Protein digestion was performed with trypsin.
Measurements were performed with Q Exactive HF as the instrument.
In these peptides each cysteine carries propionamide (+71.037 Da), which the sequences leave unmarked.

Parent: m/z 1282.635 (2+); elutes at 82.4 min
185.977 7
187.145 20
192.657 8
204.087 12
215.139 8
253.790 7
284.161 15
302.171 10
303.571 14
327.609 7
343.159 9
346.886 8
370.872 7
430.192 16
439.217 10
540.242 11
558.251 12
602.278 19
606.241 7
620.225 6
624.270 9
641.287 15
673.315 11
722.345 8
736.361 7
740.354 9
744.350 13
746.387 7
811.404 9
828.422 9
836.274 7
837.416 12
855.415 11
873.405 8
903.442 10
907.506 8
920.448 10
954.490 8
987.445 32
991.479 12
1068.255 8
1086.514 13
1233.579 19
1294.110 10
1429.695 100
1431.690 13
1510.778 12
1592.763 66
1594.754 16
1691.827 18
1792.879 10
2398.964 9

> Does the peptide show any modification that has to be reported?
None to report.

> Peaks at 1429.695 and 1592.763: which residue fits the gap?
Spacing 163.068 -> tyrosine (Y), residue mass 163.063.

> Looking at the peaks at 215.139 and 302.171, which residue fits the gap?
Subtraction gives 87.032, which matches the residue mass of serine (S) (87.032).

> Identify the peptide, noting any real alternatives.
TISLGGDQTVYPVFVNEAAYYEK (99%)

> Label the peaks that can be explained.
187.145 (a_2) | 215.139 (b_2) | 284.161 (b_3-H2O) | 302.171 (b_3) | 343.159 (int VNE) | 439.217 (y_3) | 602.278 (y_4) | 673.315 (y_5) | 744.350 (y_6) | 837.416 (y_14-H2O 2+) | 855.415 (b_9-H2O) | 873.405 (y_7) | 954.490 (b_10-H2O) | 987.445 (y_8) | 1086.514 (y_9) | 1233.579 (y_10) | 1429.695 (y_12) | 1592.763 (y_13) | 1691.827 (y_14) | 1792.879 (y_15)

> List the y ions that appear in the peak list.
y3, y4, y5, y6, y7, y8, y9, y10, y12, y13, y14 and y15.